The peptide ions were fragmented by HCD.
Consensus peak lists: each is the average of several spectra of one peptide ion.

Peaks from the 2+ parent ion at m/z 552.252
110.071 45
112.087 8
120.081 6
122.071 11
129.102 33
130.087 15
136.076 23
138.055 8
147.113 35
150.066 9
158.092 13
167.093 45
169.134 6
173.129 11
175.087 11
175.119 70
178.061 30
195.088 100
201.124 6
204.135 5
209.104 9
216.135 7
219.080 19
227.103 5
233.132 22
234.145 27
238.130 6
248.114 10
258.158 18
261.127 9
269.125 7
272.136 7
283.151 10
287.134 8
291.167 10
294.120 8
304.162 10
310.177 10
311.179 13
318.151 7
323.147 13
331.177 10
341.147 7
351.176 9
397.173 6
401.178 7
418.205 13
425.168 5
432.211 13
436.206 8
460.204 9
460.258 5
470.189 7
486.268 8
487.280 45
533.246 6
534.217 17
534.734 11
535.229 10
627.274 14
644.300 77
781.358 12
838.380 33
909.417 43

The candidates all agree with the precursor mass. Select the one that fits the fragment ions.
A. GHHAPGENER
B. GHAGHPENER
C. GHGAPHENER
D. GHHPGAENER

B - GHAGHPENER. Matches among the b and y ions: 6 for A, 10 for B, 7 for C and 5 for D.

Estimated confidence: 99%
Peak labels: Imm-H = 110.071, Imm-R-NH3 = 112.087, y1-NH3 = 158.092, a2 = 167.093, y1 = 175.119, b2 = 195.088, internal HA = 209.104, internal PE = 227.103, a3 = 238.130, b3-H2O = 248.114, y2-NH3 = 287.134, y2 = 304.162, b4 = 323.147, internal PEN = 341.147, y3-NH3 = 401.178, y3 = 418.205, a5 = 432.211, b5 = 460.204, internal PENE = 470.189, y5-NH3 = 627.274, y5 = 644.300, y6 = 781.358, y7 = 838.380, y8 = 909.417